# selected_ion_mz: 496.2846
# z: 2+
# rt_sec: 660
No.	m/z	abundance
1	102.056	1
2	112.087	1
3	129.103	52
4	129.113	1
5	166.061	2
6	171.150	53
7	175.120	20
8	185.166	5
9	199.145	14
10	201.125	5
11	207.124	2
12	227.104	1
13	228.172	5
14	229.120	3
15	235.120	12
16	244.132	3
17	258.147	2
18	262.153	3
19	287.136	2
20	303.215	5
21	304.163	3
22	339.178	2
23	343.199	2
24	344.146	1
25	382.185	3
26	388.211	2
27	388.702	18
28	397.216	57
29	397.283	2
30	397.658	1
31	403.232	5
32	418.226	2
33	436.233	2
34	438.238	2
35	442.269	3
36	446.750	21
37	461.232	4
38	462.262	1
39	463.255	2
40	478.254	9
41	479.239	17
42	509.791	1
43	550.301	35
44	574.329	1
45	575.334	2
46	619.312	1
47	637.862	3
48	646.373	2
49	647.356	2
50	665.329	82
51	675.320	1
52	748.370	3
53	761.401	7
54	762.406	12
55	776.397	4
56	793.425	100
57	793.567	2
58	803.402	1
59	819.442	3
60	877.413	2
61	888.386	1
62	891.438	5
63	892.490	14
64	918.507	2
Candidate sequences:
  VVKDFVER [high]
Modified residues: none
Molecular formula: C45H74N12O13
Monoisotopic mass: 990.5498 Da
Matched intensity: 71%
Bond coverage: 7 of 7
Protein match: Signal recognition particle protein (ffh, A0A4P6HYX9)
Location: 47-54
Order not fixed by the main ion series: none
Marked peaks: 102.056 = immonium E | 112.087 = immonium R-NH3 | 129.113 = immonium R | 171.150 = a2 | 175.120 = y1 | 199.145 = b2 | 201.125 = int(VE-CO) | 228.172 = int(VK) | 229.120 = int(VE) | 244.132 = int(KD) | 287.136 = y2-NH3 | 304.163 = y2 | 343.199 = int(VKD) | 388.211 = y6-H2O^2 | 388.702 = y6-NH3^2 | 397.216 = y6^2 | 403.232 = y3 | 438.238 = y7-NH3^2 | 442.269 = b4 | 446.750 = y7^2 | 550.301 = y4 | 665.329 = y5 | 776.397 = y6-NH3 | 793.425 = y6 | 892.490 = y7

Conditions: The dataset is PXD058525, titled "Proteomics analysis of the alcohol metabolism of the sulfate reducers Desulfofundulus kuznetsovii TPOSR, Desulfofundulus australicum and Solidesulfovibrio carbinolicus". The sample: material: cells; genotype: wild type; treatment: electron donor: ethanol; dose: 20 mM; medium: sulfate basal medium with cobalt and vitamin B12; time: mid-exponential phase. Peptides were produced with trypsin as the protease. Fragmentation was carried out by HCD, with Orbitrap Exploris 480 as the instrument.